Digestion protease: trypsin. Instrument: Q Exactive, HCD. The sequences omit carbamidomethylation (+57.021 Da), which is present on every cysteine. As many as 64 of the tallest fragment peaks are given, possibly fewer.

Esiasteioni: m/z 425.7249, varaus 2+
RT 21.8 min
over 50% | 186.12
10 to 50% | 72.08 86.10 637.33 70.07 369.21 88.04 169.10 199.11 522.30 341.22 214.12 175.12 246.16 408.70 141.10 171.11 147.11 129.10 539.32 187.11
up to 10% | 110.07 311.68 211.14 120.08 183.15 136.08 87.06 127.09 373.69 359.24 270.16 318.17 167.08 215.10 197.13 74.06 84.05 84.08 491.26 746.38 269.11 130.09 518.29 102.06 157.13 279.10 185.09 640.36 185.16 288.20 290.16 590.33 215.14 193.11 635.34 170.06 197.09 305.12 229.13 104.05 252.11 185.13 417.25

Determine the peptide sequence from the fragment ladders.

A neutral mass of 849.435 Da follows from the precursor at m/z 425.7249 with charge 2+.

The y ladder begins at 19.018 (water plus a proton) and is read from the C-terminus:
y1 175.12: +156.10 = R
y2 246.16: +71.04 = A
y3 359.24: +113.08 = L/I
y4 522.30: +163.06 = Y
y5 637.33: +115.03 = D
Step from the final y ion to the whole peptide (MH+): 213.11 = a gap (could be G + R, or N + V, in either order)

That gives <213.11>DYLAR; these steps do not settle the rest. L = Leu or Ile.

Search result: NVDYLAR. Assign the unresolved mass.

213.11: NV, 213.111 by calculation
The peptide's calculated mass is 849.434 Da.

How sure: firm
Marked peaks: 72.08 immonium V, 86.10 immonium L/I, 87.06 a_1, 88.04 immonium D, 136.08 immonium Y, 157.13 internal LA-CO, 175.12 y_1, 185.13 internal LA, 186.12 a_2, 187.11 internal VD-CO, 197.09 b_2-NH3, 214.12 b_2, 215.10 internal VD, 229.13 y_2-NH3, 246.16 y_2, 279.10 internal DY, 359.24 y_3, 522.30 y_4, 637.33 y_5